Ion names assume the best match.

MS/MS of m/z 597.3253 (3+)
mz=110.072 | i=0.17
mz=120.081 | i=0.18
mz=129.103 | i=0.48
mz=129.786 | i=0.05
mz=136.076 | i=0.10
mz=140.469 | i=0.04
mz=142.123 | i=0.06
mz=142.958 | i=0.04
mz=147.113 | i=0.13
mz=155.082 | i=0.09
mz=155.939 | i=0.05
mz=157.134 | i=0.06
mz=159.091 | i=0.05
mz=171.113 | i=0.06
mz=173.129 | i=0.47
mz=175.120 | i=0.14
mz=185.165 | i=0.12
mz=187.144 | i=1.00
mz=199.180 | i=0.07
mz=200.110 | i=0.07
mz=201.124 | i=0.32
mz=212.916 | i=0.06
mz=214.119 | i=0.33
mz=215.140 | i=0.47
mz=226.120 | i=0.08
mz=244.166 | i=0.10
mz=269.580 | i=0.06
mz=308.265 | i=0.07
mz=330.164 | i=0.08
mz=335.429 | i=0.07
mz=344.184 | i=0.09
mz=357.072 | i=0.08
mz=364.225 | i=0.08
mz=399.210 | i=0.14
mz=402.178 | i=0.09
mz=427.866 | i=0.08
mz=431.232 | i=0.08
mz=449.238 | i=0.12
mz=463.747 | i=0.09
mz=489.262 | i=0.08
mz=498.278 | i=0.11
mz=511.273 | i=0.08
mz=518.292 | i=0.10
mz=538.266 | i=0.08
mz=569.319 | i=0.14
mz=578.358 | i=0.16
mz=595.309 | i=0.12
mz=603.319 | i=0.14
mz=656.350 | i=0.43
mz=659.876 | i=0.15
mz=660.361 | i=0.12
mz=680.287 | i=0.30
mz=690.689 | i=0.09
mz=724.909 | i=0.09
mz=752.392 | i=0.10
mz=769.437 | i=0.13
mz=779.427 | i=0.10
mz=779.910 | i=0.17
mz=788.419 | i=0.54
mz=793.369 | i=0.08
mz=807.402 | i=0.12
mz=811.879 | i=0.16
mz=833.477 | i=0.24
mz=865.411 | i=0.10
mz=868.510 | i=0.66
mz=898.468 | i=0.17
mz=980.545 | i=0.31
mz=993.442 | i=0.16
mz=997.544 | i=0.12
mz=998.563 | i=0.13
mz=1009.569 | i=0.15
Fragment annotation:
110.072 → immonium H
175.120 → y1
187.144 → a2
200.110 → y3 2+
215.140 → b2
344.184 → b3
399.210 → y3
498.278 → y4
511.273 → b9 2+
569.319 → y5
603.319 → y11 2+
656.350 → y6
659.876 → y12 2+
752.392 → y7-NH3
769.437 → y7
779.910 → y14-NH3 2+
788.419 → y14 2+
898.468 → y8
997.544 → y9
Sequence: TLEQLHAVEISAVHSR
Match confidence: secure, 99%
Other candidates: none close
Theoretical neutral mass: 1788.9482 Da | Precursor mass error: +3.3 ppm | Backbone bonds with an ion: 12 of 15 | Organism: Homo sapiens | Order not shown by the fragments: T1-L2, H6-A7, H14-S15

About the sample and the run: Species of origin: Homo sapiens. The method of fragmentation was HCD.